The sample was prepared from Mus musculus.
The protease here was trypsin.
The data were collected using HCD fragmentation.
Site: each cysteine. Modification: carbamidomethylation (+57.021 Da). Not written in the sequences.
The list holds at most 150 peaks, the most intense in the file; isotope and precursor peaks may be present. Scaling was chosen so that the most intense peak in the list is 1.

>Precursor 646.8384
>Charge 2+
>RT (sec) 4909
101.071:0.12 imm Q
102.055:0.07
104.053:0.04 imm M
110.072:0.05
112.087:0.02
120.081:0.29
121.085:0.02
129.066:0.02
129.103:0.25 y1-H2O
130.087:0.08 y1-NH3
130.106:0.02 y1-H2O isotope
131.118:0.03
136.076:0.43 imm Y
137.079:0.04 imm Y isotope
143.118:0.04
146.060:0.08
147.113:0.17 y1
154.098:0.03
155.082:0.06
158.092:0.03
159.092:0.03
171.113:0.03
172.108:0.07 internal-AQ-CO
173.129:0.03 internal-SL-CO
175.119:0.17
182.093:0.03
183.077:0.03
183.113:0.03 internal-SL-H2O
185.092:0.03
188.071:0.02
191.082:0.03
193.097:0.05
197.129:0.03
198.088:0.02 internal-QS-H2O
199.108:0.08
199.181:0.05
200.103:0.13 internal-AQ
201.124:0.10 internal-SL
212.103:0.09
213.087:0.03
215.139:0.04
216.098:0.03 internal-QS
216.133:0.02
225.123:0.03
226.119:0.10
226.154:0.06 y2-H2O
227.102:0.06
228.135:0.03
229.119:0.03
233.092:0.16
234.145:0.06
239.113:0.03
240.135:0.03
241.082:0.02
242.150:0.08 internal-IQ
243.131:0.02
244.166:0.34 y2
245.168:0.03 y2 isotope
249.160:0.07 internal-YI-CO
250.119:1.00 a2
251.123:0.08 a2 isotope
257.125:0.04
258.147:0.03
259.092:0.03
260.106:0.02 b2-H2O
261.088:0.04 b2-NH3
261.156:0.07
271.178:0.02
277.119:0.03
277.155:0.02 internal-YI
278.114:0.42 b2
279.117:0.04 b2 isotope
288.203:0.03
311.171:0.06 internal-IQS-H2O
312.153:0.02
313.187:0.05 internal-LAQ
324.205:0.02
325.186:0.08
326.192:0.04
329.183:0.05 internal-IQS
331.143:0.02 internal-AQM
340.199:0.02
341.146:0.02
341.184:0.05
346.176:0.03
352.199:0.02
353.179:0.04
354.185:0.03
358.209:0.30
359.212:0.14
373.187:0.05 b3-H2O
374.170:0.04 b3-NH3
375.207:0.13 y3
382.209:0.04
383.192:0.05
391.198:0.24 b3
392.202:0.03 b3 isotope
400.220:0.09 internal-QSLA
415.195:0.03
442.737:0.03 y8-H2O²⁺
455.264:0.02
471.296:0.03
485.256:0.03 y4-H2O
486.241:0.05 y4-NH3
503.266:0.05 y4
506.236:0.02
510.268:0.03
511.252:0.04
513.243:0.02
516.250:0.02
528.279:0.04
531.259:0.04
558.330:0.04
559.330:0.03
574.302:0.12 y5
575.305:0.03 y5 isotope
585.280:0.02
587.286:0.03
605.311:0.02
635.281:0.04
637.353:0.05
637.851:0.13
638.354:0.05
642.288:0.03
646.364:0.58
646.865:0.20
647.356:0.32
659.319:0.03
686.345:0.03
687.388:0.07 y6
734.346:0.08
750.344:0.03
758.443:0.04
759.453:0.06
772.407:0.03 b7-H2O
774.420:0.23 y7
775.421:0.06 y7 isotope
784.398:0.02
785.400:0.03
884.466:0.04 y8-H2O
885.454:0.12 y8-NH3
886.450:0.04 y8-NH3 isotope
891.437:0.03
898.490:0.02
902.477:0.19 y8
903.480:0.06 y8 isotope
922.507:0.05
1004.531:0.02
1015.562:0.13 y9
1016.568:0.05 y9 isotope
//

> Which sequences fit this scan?
NYIQSLAQMPK
Chance of being right: 0.99

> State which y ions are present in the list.
y1, y2, y3, y4, y5, y6, y7, y8 and y9.

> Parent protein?
Mitogen-activated protein kinase 14 (Mapk14, P47811), residues 257 to 267.